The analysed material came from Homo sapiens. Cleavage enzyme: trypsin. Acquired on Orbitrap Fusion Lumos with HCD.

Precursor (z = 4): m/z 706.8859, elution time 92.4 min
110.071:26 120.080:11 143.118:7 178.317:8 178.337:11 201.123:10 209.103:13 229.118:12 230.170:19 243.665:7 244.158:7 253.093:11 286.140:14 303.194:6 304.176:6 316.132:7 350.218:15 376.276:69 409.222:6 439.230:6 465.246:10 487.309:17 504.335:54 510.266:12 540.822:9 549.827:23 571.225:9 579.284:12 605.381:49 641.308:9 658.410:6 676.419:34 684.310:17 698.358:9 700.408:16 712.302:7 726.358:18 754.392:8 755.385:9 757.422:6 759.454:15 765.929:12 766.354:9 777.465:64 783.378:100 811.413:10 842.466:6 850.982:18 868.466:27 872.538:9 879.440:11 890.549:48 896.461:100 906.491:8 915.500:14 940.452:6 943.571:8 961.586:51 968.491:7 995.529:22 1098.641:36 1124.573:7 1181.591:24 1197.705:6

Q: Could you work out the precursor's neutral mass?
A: The expression (m/z − 1.00728) × 4 evaluates to 2823.514 Da.

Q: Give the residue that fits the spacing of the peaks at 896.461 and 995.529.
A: Taking the difference yields 99.068, in agreement with valine (V), residue mass 99.068.

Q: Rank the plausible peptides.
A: {"VIHDNFGIVEGLMTTVHAITATQK[TMT6plex]": "99%"}

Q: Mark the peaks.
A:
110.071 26 imm H
120.080 11 imm F
143.118 7 n/a
178.317 8 n/a
178.337 11 n/a
201.123 10 internal TV
209.103 13 internal HA
229.118 12 internal VE
230.170 19 whole tag
243.665 7 n/a
244.158 7 y2-NH3^2
253.093 11 internal HD
286.140 14 internal VEG
303.194 6 y3^2
304.176 6 n/a
316.132 7 n/a
350.218 15 b3
376.276 69 y1
409.222 6 internal TVHA
439.230 6 internal TTVH
465.246 10 b4
487.309 17 y2-NH3
504.335 54 y2
510.266 12 n/a
540.822 9 y8-H2O^2
549.827 23 y8^2
571.225 9 n/a
579.284 12 b5
605.381 49 y3
641.308 9 n/a
658.410 6 y4-H2O
676.419 34 y4
684.310 17 n/a
698.358 9 a6
700.408 16 y11^2
712.302 7 n/a
726.358 18 b6
754.392 8 n/a
755.385 9 a7
757.422 6 y12-NH3^2
759.454 15 y5-H2O
765.929 12 y12^2
766.354 9 b7-NH3
777.465 64 y5
783.378 100 b7
811.413 10 n/a
842.466 6 y14-NH3^2
850.982 18 y14^2
868.466 27 a8
872.538 9 y6-H2O
879.440 11 b8-NH3
890.549 48 y6
896.461 100 b8
906.491 8 y15-H2O^2
915.500 14 y15^2
940.452 6 n/a
943.571 8 y7-H2O
961.586 51 y7
968.491 7 n/a
995.529 22 b9
1098.641 36 y8
1124.573 7 b10
1181.591 24 b11
1197.705 6 y9

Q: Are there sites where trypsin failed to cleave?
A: The peptide contains none.